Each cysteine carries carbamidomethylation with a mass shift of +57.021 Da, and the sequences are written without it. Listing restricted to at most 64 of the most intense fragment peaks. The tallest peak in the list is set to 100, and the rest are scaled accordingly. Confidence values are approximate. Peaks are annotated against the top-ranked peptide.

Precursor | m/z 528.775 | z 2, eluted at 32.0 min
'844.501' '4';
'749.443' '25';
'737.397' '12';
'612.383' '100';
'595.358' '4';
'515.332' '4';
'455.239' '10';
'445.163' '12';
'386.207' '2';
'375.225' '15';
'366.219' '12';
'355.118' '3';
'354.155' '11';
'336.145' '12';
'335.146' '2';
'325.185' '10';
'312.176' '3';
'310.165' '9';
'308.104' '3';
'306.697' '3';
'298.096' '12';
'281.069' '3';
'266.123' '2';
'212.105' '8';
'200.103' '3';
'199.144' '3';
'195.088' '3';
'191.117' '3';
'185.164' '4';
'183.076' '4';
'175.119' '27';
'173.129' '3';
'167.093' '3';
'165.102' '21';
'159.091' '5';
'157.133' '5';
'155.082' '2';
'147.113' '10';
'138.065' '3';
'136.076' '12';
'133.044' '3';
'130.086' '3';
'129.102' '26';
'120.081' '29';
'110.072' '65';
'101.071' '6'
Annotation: Imm-H (110.072); Imm-F (120.081); Imm-C(cam) (133.044); y1+ (175.119); internal PN (212.105); internal CH (298.096); y5++ (306.697); b2+ (308.104); internal PNI (325.185); y6++ (375.225); b3+ (445.163); y7++ (455.239); y4+ (515.332); y5-NH3+ (595.358); y5+ (612.383); y6+ (749.443)
Peptide matches:
- FCHPNIIR	99%
Mods: only the fixed ones
Formula: C47H73N15O11S
Intensity explained: 63%
Bonds covered: 5 of 7
Precursor neutral mass: 1055.535 Da

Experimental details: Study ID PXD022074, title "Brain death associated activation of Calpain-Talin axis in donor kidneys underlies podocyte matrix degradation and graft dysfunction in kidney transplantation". The specimen is from Homo sapiens. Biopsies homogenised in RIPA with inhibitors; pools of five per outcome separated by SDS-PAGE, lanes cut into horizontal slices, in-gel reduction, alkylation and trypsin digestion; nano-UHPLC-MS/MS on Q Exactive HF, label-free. The sample: run type: fraction series; material: kidney cortex biopsy, pooled; fraction: gel slice 13. Cleavage enzyme: trypsin. Spectra from Q Exactive HF.